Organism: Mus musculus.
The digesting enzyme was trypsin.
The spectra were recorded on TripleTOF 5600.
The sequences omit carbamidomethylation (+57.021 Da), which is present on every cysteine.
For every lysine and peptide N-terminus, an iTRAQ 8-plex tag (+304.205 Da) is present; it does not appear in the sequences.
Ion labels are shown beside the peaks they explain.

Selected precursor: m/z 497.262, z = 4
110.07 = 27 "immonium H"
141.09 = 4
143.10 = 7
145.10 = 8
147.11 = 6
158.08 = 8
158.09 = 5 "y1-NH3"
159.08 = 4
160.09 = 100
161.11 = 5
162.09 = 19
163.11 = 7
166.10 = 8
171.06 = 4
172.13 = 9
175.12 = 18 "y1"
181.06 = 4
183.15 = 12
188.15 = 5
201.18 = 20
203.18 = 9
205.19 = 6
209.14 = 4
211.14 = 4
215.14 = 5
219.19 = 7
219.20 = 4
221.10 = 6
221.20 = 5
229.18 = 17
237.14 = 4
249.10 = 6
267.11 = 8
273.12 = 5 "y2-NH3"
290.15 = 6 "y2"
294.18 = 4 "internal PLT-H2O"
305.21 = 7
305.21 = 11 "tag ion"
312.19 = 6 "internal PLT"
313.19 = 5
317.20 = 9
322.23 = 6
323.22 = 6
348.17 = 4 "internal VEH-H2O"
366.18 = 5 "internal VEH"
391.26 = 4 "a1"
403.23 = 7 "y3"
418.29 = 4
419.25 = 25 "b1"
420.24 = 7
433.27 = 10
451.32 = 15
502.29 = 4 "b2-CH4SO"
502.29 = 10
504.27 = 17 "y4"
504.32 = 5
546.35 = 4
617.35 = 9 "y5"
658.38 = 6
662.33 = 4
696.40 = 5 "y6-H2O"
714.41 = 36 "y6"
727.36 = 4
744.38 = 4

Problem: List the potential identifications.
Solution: NM[Oxidation]QNVEHVPLTLDR
Probability correct: 99%

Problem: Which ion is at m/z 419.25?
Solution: m/z: 419.25 | Ion: b1 | Description: the first residue (N), charge 1+

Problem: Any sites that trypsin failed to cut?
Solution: Count: 0.

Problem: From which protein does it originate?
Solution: Proteasome subunit beta type-1 (Psmb1, O09061), residues 184 to 197.